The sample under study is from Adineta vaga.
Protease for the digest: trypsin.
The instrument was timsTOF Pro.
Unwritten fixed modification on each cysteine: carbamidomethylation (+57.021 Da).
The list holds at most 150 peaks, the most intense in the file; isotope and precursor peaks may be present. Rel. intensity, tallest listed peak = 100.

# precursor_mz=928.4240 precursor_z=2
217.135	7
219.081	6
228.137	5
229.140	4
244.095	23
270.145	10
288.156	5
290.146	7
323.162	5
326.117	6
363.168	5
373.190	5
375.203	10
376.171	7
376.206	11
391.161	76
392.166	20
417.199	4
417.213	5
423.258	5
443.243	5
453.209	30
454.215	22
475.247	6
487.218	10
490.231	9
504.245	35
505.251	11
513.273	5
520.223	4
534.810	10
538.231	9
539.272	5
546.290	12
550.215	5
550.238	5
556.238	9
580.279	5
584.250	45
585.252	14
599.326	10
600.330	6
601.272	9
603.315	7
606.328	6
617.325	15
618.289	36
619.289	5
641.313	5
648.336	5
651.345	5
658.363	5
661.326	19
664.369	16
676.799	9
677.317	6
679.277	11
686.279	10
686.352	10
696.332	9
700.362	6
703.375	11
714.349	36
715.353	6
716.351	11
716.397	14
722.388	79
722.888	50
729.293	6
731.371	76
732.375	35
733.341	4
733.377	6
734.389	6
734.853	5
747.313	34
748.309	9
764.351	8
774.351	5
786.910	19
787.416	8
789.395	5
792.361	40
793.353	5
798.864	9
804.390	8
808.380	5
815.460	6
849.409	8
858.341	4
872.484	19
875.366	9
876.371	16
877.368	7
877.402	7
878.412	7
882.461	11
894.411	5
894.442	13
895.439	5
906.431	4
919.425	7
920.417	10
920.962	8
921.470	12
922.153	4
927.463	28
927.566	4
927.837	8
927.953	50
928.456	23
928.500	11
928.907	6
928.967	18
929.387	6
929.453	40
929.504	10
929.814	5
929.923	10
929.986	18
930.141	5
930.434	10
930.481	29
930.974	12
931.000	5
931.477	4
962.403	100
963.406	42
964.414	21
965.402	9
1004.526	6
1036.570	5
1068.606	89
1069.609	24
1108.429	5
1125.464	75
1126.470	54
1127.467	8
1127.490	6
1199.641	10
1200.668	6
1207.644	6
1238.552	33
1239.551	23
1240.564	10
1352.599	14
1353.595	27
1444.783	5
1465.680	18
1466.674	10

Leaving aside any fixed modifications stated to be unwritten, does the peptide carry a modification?
Negative.

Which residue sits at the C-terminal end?
Arginine (R).

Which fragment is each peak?
290.146 y2 +DR, 453.209 y3 +Y, 584.250 y4 +M, 747.313 y5 +Y, 875.366 y6 +Q, 962.403 y7 +S, 1125.464 y8 +Y, 1238.552 y9 +L, 1352.599 y10 +N, 676.799 y10++, 1465.680 y11 +L, 733.341 y11++, 244.095 b2 +DQ, 391.161 b3 +F, 504.245 b4 +L, 618.289 b5 +N, 731.371 b6 +L, 894.442 b7 +Y, 858.341 y6-NH3, 1108.429 y8-NH3, 487.218 b4-NH3, 714.349 b6-NH3, 877.402 b7-NH3, 363.168 a3, 703.375 a6, 375.203 int. FLN, 392.166 b3 iso1, 505.251 b4 iso1, 585.252 y4 iso1, 619.289 b5 iso1, 715.353 b6-NH3 iso1, 732.375 b6 iso1, 733.377 b6 iso2, 878.412 b7-NH3 iso1, 895.439 b7 iso1, 963.406 y7 iso1, 964.414 y7 iso2, 1126.470 y8 iso1, 1127.467 y8 iso2, 1239.551 y9 iso1, 1240.564 y9 iso2, 1466.674 y11 iso1

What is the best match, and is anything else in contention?
DQFLNLYSQYMYDR
Estimated probability: 99%
Next best: none close

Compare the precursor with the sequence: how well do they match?
Theoretical m/z 928.4196; mass error +4.7 ppm.